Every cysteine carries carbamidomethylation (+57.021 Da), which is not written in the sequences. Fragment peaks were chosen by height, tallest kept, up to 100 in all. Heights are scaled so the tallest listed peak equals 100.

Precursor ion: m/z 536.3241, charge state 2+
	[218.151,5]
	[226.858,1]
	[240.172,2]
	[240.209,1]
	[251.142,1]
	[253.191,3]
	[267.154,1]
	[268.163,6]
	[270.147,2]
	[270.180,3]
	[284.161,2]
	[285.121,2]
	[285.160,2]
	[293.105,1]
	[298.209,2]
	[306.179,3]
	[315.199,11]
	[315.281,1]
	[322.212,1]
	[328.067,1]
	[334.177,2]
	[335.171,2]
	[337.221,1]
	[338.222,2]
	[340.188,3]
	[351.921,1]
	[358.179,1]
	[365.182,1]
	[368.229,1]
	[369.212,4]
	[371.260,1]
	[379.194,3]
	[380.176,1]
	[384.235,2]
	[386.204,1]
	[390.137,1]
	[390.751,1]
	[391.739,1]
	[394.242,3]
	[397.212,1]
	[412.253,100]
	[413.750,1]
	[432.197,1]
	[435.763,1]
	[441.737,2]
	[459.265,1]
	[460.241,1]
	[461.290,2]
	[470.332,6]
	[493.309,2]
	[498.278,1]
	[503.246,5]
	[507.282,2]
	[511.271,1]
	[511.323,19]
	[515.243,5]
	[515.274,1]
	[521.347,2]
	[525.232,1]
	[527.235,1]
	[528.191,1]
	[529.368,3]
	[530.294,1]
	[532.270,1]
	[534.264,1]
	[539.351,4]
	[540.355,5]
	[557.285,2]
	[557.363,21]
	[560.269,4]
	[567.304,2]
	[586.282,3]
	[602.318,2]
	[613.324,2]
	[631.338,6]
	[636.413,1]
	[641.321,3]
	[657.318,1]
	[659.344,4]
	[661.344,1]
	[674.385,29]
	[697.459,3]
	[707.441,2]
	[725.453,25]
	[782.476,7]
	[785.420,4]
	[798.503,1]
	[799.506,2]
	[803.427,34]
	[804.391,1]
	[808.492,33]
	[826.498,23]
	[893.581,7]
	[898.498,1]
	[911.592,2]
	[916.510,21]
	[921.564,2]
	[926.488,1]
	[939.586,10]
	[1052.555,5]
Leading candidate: VSKPVTLEAK, 80%
Measured neutral mass: 1070.634 Da
Marked peaks:
- 218.151: y2
- 315.199: b3
- 412.253: b4
- 511.323: b5
- 725.453: b7
- 394.242: b4-H2O
- 493.309: b5-H2O
- 707.441: b7-H2O
- 697.459: a7
Further peaks fit a co-eluting peptide: GPLEYVPPAK, charge 2, m/z 535.80; its peaks: b3 268.163, b5 560.269, y6 674.385, y7 803.427, y8 916.510

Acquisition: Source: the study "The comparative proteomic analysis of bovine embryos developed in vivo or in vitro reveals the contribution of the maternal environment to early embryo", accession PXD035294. Origin (species): Bos taurus. The sample: material: pool of 4 embryos; time: blastocyst. The digesting enzyme was trypsin. The measurements were made on timsTOF.